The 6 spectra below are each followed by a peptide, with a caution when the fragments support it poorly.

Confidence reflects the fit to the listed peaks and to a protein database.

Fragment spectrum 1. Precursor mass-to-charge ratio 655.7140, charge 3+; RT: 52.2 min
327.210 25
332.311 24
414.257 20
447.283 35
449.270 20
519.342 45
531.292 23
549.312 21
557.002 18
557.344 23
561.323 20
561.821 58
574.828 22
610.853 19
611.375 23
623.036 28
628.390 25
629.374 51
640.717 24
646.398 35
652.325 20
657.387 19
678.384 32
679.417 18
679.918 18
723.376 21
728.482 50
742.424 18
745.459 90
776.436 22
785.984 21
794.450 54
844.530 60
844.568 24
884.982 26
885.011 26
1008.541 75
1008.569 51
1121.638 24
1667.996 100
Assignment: VPTPNVSVVDLVVQVSK(cam)K
Confidence: very weak
Measured neutral mass: 1964.120 Da
Peak assignments: 414.257 (y7-NH3²⁺); 628.390 (y5-H2O); 629.374 (y5-NH3); 646.398 (y5); 679.417 (y12²⁺); 679.918 (y12²⁺+i); 745.459 (y6); 776.436 (b8-H2O); 785.984 (y14²⁺); 794.450 (b8); 844.530 (y7); 885.011 (y16²⁺); 1008.541 (b10); 1121.638 (b11); 1667.996 (y15)

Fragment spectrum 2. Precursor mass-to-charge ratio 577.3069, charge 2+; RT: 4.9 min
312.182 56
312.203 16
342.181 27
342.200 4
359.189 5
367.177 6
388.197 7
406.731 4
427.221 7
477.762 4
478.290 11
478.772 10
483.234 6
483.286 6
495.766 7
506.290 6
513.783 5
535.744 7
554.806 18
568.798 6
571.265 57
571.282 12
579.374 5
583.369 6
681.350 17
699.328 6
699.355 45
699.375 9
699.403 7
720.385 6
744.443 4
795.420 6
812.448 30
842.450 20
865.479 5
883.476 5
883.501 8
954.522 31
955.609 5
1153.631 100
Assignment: (cam)-AAAALKGSDHR
Confidence: moderate
Measured neutral mass: 1152.599 Da
Peak assignments: 312.182 (y2); 342.181 (b4); 406.731 (y7²⁺); 477.762 (y9²⁺); 568.798 (precursor-NH3²⁺); 571.265 (y5); 583.369 (b6); 681.350 (y6-H2O); 699.355 (y6); 795.420 (y7-NH3); 812.448 (y7); 842.450 (b9); 865.479 (y8-H2O); 883.476 (y8); 954.522 (y9)

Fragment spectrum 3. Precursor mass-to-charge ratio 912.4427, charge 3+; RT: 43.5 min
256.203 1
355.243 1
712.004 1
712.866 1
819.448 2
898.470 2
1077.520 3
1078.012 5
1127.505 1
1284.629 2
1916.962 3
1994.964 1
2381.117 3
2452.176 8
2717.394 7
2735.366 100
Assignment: (cam)-LLAEVASSHSRDTEFESPYALEAR
Confidence: very weak
Runners-up: LLAEVASSH(cam)SRDTEFESPYALEAR, very weak
Measured neutral mass: 2734.306 Da
Peak assignments under the best match: 256.203 (a2); 712.866 (b13²⁺); 819.448 (y7); 2381.117 (y21); 2452.176 (y22)

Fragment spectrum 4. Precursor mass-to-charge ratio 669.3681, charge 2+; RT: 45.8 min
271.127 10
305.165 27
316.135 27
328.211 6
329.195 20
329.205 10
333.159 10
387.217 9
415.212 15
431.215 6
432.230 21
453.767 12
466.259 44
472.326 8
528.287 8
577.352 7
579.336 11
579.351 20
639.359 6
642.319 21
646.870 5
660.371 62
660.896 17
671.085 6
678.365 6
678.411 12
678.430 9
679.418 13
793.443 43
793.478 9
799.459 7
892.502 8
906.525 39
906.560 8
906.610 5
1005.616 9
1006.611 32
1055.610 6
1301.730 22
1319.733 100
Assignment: (cam)-QFVIDVLHPGR
Confidence: weak
Measured neutral mass: 1336.722 Da
Peak assignments: 305.165 (a2); 316.135 (b2-NH3); 329.195 (y3); 333.159 (b2); 432.230 (b3); 453.767 (y8²⁺); 466.259 (y4); 528.287 (b4-NH3); 579.336 (y5); 642.319 (b5-H2O); 660.371 (precursor-H2O²⁺); 678.411 (y6); 793.443 (y7); 906.525 (y8)

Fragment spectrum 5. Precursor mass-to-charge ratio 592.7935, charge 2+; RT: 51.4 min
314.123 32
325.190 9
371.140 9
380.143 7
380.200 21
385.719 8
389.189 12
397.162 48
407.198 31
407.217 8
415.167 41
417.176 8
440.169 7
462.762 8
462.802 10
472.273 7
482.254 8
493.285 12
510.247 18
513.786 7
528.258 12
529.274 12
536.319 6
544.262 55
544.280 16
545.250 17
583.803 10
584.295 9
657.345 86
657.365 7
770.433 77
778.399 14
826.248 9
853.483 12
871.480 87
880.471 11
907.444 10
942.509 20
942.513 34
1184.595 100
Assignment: C(pyrocam)VATLLHEMK
Confidence: moderate
Measured neutral mass: 1183.572 Da
Peak assignments: 314.123 (b3); 385.719 (y6²⁺); 389.189 (y3-H2O); 397.162 (b4-H2O); 407.198 (y3); 415.167 (b4); 462.762 (y8-H2O²⁺); 493.285 (int LLHE); 510.247 (b5-H2O); 528.258 (b5); 544.262 (y4); 583.803 (precursor-H2O²⁺); 584.295 (precursor-NH3²⁺); 657.345 (y5); 770.433 (y6); 778.399 (b7); 853.483 (y7-H2O); 871.480 (y7); 907.444 (b8); 942.509 (y8); 1184.595 (precursor)

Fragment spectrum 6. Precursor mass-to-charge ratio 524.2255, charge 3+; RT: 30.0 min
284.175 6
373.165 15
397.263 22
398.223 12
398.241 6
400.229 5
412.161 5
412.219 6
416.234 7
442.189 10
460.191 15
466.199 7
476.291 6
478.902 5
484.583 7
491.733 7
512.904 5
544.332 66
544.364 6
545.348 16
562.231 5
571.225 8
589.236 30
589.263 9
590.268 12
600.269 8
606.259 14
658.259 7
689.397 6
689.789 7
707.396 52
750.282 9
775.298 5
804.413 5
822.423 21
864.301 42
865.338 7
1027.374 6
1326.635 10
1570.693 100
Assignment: C(pyrocam)TKSEC(cam)DYFLHK
Confidence: moderate
Measured neutral mass: 1569.655 Da
Peak assignments: 284.175 (y2); 373.165 (b3); 397.263 (y3); 398.223 (int FLH); 460.191 (b4); 491.733 (y7²⁺); 544.332 (y4); 571.225 (b5-H2O); 589.236 (b5); 707.396 (y5); 804.413 (y6-H2O); 822.423 (y6); 864.301 (b7); 1027.374 (b8); 1326.635 (y10); 1570.693 (precursor)

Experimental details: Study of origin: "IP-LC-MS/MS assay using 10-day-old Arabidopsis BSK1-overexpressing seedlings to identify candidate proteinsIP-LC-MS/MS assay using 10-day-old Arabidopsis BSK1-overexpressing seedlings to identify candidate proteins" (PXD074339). The sample was prepared from Arabidopsis thaliana. Sample conditions: material: seedlings; time: 10 days; extract: anti-GFP immunoprecipitation. Digestion enzyme: trypsin. The fragmentation method was CID, and the measurements were made on timsTOF Pro.